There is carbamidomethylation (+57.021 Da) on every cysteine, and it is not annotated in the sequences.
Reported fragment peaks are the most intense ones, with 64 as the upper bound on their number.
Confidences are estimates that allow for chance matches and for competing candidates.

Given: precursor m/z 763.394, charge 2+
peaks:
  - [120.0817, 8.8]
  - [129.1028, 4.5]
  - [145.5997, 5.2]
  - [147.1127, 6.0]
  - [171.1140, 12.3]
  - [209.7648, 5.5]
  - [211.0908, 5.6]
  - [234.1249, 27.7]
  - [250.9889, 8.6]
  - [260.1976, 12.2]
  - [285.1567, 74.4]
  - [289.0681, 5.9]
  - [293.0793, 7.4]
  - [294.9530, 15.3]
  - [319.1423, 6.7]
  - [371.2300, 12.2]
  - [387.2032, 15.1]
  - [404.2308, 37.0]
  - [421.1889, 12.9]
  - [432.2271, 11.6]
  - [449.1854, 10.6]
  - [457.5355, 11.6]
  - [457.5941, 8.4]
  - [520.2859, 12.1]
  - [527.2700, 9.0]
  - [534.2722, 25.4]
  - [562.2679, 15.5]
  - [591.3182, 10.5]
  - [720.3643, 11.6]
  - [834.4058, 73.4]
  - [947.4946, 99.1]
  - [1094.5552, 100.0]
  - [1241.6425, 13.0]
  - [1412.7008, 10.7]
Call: LGNFFINEAMELK
Probability correct: 99%
Lower-ranked matches: n/a
Modifications: none
Elemental formula: C70H108N16O20S
Calculated monoisotopic mass: 1524.7647 Da
Explained intensity: 75%
Backbone bonds with an ion: 11 of 12
From protein: Serine/threonine-protein kinase PLK2 (PLK2, Q9NYY3)
Order taken from the database: M10-E11
Labelled peaks: 1094.5552 -> y9; 947.4946 -> y8; 285.1567 -> b3; 834.4058 -> y7; 404.2308 -> a4; 562.2679 -> b5-NH3; 1241.6425 -> y10; 171.1140 -> b2; 371.2300 -> y3-H2O; 260.1976 -> y2; 520.2859 -> y4; 720.3643 -> y6; 432.2271 -> b4; 1412.7008 -> y12; 591.3182 -> y5; 120.0817 -> immonium F; 319.1423 -> int GNF; 147.1127 -> y1; 129.1028 -> y1-H2O

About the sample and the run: The sample is from Homo sapiens. Protein cleavage by trypsin. The peptide ions were fragmented by HCD.